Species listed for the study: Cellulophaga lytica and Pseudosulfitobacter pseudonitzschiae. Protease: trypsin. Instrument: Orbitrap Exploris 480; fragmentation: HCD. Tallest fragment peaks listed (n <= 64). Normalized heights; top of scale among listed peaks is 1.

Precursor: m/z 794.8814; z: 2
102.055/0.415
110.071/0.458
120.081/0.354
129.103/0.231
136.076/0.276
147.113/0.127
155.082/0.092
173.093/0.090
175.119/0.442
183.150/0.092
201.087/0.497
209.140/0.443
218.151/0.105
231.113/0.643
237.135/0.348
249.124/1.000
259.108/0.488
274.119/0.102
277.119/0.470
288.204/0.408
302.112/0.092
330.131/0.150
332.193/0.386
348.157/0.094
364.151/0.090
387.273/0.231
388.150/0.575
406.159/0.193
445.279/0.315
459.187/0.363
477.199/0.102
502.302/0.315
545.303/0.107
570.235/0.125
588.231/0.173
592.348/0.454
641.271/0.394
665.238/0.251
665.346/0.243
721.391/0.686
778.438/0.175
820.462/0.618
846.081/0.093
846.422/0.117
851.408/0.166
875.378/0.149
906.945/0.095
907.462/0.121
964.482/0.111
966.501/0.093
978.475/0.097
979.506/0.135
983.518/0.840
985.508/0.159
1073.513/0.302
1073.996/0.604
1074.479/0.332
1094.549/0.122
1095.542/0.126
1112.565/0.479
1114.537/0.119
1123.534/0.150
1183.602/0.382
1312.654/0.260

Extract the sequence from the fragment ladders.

Precursor m/z 794.8814 at 2+ works out to 1587.748 Da neutral mass.

y ions read from the C-terminal end; the starting point is water plus a proton (19.018):
y1 147.113: +128.095 = K
y2 218.151: +71.038 = A
y3 332.193: +114.042 = N
y4 445.279: +113.086 = L/I
y5 592.348: +147.069 = F
y6 721.391: +129.043 = E
y7 820.462: +99.071 = V
y8 983.518: +163.056 = Y
y9 1112.565: +129.047 = E
y10 1183.602: +71.037 = A
y11 1312.654: +129.052 = E
Taking the last y ion from MH+ leaves 276.10 = a gap consistent with E + F

Here is the b series, read from the N-terminus and starting from a proton (1.007):
b2 277.119: +276.112 = a gap consistent with E + F
b3 406.159: +129.040 = E
b4 477.199: +71.040 = A

Reading, N- to C-terminus: [276.112 Da]EAEYVEFLNAK (unresolved stretches are given as masses). L is written for L/I.

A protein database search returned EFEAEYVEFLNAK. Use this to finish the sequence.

EF weighs 276.111, for the gap of 276.112.
The whole peptide comes to 1587.746 Da, against 1587.748 measured.

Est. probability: 0.99
Labelled peaks: [(147.113, "y1"), (218.151, "y2"), (332.193, "y3"), (445.279, "y4"), (592.348, "y5"), (721.391, "y6"), (820.462, "y7"), (983.518, "y8"), (1112.565, "y9"), (1183.602, "y10"), (1312.654, "y11"), (277.119, "b2"), (406.159, "b3"), (477.199, "b4"), (129.103, "y1-H2O"), (966.501, "y8-NH3"), (1094.549, "y9-H2O"), (1095.542, "y9-NH3"), (259.108, "b2-H2O"), (388.150, "b3-H2O"), (459.187, "b4-H2O"), (588.231, "b5-H2O"), (102.055, "a1"), (249.124, "a2"), (173.093, "int(EA-CO)"), (201.087, "int(EA)"), (330.131, "int(EAE)"), (348.157, "int(FEA)"), (364.151, "int(AEY)"), (120.081, "immonium F"), (136.076, "immonium Y")]